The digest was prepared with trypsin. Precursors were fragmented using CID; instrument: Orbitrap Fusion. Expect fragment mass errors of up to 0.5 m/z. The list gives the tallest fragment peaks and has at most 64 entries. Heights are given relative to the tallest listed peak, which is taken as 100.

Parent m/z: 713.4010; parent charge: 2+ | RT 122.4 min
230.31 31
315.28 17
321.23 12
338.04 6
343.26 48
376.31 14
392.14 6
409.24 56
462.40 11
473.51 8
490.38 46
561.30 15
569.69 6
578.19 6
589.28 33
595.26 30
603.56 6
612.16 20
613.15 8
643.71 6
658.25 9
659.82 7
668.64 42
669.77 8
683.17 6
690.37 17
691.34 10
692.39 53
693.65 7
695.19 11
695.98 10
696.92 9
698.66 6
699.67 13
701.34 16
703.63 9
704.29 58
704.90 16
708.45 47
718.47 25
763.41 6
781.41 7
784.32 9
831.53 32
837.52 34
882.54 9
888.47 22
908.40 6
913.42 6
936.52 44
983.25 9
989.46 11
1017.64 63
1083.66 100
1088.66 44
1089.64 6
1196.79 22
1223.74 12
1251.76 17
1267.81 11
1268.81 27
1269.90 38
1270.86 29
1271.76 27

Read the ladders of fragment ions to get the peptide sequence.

Precursor m/z 713.4010 at 2+ works out to 1424.787 Da neutral mass.

Reading the y ions from the C-terminus, with water plus a proton (19.018) as the start:
y? 409.24: +390.22 = an unassigned stretch
y? 595.26: +186.02 = a gap that fits W, or A + D, or E + G, or S + V (order open)
y? 708.45: +113.19 = L/I
y? 837.52: +129.07 = E
y? 936.52: +99.00 = V
y? 1083.66: +147.14 = F
Mass difference, last y ion to MH+: 342.13 = L/I with the terminal +229.16

b series (read from the N-terminus; start 1.007, a proton):
b1 343.26: +342.25 = L/I with the terminal +229.16
b2 490.38: +147.12 = F
b4 718.47: +228.09 = a gap that fits D + L/I, or E + V, or M + P, or N + N (order open)
b5 831.53: +113.06 = L/I
b6 888.47: +56.94 = G
b7 1017.64: +129.17 = E
b8 1088.66: +71.02 = A
b9 1251.76: +163.10 = Y
Going from the last b ion to the whole peptide (MH+ minus water): 156.02 = R

For the matched peptide, (tmt)-LFVELGEAYR, the calculated mass is 1424.787 Da. Note that the steps do not separate L from I.

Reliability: 99%
Annotated peaks:
* 409.24 = y3
* 595.26 = y5
* 708.45 = y6
* 837.52 = y7
* 936.52 = y8
* 1083.66 = y9
* 343.26 = b1
* 490.38 = b2
* 718.47 = b4
* 831.53 = b5
* 888.47 = b6
* 1017.64 = b7
* 1088.66 = b8
* 1251.76 = b9
* 321.23 = y2-NH3
* 392.14 = y3-NH3
* 578.19 = y5-NH3
* 690.37 = y6-H2O
* 315.28 = a1
* 462.40 = a2
* 561.30 = a3
* 1223.74 = a9
* 704.29 = p-H2O²⁺
* 1089.64 = b8 13C